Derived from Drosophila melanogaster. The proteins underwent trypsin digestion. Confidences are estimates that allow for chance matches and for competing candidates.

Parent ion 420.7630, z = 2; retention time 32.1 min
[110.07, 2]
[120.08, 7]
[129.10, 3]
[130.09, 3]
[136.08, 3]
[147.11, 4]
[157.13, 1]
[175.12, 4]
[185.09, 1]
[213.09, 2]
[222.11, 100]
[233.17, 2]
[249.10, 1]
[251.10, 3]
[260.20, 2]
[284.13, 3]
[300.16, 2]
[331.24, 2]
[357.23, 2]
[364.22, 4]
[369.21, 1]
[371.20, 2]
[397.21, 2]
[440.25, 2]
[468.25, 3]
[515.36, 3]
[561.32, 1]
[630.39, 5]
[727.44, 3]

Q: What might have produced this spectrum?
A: LPDALALK [very high, 99%]

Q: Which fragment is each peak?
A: 147.11 y1 | 260.20 y2 | 331.24 y3 | 515.36 y5 | 630.39 y6 | 727.44 y7 | 364.22 y7++ | 397.21 b4 | 129.10 y1-H2O | 130.09 y1-NH3 | 369.21 a4

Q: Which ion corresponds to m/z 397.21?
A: mz=397.21; ion=b4; description=the first 4 residues (LPDA), charge 1+